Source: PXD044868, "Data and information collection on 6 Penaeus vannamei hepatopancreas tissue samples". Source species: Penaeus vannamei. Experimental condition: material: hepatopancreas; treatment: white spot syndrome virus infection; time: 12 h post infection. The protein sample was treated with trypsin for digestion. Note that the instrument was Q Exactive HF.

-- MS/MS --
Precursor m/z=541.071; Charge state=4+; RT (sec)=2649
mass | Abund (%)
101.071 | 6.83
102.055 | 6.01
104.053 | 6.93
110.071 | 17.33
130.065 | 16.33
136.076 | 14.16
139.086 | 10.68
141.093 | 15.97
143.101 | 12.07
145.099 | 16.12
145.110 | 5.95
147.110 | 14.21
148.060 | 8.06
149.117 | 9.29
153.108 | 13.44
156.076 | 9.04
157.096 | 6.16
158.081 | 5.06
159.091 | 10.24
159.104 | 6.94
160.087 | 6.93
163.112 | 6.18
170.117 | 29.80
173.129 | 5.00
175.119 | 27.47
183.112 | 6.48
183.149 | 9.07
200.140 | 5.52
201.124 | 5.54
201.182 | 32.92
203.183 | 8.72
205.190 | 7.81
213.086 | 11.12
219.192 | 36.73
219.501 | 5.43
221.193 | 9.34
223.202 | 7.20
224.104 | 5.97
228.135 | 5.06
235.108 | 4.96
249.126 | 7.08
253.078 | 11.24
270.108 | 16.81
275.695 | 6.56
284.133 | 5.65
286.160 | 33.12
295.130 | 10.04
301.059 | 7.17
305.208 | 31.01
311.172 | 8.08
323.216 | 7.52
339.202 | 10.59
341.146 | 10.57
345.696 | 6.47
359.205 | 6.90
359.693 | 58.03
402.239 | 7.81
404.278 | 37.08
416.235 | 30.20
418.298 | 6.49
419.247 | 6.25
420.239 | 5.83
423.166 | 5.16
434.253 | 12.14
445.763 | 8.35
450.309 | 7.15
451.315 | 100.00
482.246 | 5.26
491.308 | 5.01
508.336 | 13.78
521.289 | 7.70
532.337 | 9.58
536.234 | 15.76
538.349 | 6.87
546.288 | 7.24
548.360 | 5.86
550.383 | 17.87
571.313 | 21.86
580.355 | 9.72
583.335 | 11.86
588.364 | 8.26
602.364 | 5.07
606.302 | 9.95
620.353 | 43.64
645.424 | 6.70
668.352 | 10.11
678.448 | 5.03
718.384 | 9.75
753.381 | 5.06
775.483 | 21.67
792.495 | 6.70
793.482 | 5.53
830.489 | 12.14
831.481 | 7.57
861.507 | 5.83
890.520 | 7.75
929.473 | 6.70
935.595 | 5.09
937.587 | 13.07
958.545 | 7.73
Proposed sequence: [+304.2054]-VSEPIQVTLPDGAVK[+304.2054]
How sure: near certain
Monoisotopic mass: 2160.2615 Da
Matched intensity: 25%
Bonds covered: 8 of 14
From protein: threonine--tRNA ligase (C7M84_018032, A0A3R7QDG2)
Location: 57-71
Observed mass: 2160.255 Da
Order not fixed by the main ion series: P4-I5, V7-L9, P10-A13
Fragment ions: imm. Q (101.071), imm. E (102.055), int GAV (228.135), int PDG (270.108), y2²⁺ (275.695), int PIQ (339.202), int PDGA (341.146), b1 (404.278), y6²⁺ (445.763), y1 (451.315), b2 (491.308), y2 (550.383), y9²⁺ (602.364), b3 (620.353), b5 (830.489), y6 (890.520), b6 (958.545)